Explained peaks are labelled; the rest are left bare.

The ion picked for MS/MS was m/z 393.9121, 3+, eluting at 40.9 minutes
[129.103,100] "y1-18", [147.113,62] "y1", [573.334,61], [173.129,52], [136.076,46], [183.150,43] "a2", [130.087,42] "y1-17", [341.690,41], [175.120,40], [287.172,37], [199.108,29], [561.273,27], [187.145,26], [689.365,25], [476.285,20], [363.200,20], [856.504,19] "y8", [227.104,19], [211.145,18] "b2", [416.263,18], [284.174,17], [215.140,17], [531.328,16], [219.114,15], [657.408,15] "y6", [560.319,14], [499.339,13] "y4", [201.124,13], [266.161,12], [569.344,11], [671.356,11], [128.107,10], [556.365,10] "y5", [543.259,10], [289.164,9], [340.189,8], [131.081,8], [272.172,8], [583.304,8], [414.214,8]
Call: IPIAQTGPVRK, 99%
PTMs: none
Theoretical neutral mass: 1178.7135 Da
Mass error: +0.8 ppm
Intensity explained: 33%
Bonds covered: 6 of 10
Protein's organism: Bombyx mori
Measured neutral mass: 1178.714 Da
Stretches of unproven order: I1-P2, A4-Q5, P8-R10

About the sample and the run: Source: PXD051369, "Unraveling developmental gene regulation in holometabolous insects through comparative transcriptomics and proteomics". The sample analysed here came from Bombyx mori. Sample conditions: material: whole animal; time: pupa, day 3 post-pupation; stage: pupa. Proteins were proteolysed with trypsin. Which instrument and fragmentation? Orbitrap Exploris 480 and HCD.